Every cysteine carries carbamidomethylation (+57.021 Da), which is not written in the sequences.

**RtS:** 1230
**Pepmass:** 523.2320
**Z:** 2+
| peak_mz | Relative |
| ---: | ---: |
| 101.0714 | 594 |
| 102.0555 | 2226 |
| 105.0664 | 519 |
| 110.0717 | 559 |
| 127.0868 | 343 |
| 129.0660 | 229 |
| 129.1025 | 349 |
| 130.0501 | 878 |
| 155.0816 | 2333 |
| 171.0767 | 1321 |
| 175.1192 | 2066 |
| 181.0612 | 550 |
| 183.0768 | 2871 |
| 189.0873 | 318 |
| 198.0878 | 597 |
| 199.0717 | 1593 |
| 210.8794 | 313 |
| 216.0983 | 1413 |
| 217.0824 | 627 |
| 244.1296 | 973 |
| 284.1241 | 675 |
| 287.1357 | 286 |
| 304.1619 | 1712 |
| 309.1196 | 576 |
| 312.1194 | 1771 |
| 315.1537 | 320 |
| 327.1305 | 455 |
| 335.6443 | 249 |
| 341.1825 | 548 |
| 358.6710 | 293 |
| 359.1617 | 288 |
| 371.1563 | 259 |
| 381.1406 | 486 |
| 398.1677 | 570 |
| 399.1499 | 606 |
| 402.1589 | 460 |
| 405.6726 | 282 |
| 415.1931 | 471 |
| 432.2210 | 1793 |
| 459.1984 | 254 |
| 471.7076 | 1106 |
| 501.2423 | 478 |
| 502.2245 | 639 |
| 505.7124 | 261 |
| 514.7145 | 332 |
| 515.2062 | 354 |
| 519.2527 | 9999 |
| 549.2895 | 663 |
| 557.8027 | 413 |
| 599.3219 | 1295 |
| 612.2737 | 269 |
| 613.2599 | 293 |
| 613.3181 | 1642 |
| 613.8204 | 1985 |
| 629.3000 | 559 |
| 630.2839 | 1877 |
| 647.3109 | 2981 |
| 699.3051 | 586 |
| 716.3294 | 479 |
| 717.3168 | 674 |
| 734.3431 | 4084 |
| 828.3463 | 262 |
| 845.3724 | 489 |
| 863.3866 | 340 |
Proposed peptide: (-17.03)-QAESQSQER
Conf.: confident
Modified residues: cyclisation to pyroglutamate on the N-terminus | Monoisotopic mass: 1044.4472 Da | Error: +2.1 ppm | Intensity explained: 72% | Bonds covered: 7 of 8 | Species: Homo sapiens
Labelled peaks: 101.0714 is immonium Q, 102.0555 is immonium E, 155.0816 is a2, 175.1192 is y1, 183.0768 is b2, 189.0873 is internal-ES-CO, 198.0878 is internal-SQ-H2O, 199.0717 is internal-ES-H2O, 216.0983 is internal-SQ, 217.0824 is internal-ES, 284.1241 is a3, 287.1357 is y2-NH3, 304.1619 is y2, 312.1194 is b3, 315.1537 is y5-H2O++, 358.6710 is y6-H2O++, 359.1617 is y6-NH3++, 371.1563 is a4, 381.1406 is b4-H2O, 399.1499 is b4, 415.1931 is y3-NH3, 432.2210 is y3, 459.1984 is y8-NH3++, 501.2423 is y4-H2O, 502.2245 is y4-NH3, 514.7145 is precursor-NH3++, 519.2527 is y4, 629.3000 is y5-H2O, 630.2839 is y5-NH3, 647.3109 is y5, 716.3294 is y6-H2O, 717.3168 is y6-NH3, 734.3431 is y6, 845.3724 is y7-H2O, 863.3866 is y7

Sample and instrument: The sample material stems from Homo sapiens. Enzyme used for proteolysis: trypsin. Fragmentation: HCD.